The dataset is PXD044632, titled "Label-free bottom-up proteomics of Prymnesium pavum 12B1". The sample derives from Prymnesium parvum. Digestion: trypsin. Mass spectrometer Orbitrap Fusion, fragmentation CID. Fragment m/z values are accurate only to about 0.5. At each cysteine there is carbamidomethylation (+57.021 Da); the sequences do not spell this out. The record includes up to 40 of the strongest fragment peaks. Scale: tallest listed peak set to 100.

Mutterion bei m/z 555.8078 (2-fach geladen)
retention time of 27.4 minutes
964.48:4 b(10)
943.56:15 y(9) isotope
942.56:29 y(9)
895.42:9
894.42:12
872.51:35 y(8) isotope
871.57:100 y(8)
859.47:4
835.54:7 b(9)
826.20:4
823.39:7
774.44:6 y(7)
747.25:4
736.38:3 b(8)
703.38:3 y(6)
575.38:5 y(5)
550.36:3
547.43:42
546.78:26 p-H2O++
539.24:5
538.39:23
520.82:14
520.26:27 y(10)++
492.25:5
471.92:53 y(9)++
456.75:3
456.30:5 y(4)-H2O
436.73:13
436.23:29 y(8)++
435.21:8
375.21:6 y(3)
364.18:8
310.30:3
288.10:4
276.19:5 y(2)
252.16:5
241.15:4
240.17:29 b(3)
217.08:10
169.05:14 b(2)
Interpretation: APAPAQTVVEK - 99%
Formula: C49H83N13O16
Precursor mass error: -6.3 ppm
Intensity explained: 68%
Bonds covered: 9 of 10
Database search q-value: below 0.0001
Protein: Uncharacterized protein (AB1Y20_006660, A0AB34J0Z0)
Residues: 89-99
Neutral mass: 1109.601 Da
Residues the ladder does not order: T7-V8